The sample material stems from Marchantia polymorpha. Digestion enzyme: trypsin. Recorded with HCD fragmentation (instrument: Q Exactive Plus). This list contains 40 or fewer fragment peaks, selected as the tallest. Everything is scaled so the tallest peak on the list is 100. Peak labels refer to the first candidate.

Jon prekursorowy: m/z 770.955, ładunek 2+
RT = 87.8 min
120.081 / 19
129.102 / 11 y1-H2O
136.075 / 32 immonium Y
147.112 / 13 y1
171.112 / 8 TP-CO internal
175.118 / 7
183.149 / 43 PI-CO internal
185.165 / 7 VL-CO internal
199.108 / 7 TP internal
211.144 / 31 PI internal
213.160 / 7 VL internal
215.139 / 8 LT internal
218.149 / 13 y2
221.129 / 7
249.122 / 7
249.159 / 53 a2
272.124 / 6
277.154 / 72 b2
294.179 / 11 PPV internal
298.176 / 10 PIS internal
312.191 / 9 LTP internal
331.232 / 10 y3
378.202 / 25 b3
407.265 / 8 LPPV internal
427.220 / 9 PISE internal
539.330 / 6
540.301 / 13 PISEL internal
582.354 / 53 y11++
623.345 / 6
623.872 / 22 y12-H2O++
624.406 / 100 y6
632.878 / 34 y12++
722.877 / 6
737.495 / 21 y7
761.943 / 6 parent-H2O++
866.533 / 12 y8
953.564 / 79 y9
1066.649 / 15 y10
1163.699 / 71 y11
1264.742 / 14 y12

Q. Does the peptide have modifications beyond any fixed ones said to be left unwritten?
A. No modifications to list.

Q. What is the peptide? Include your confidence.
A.
  YLTPISELPPVLAK (prob. 0.99)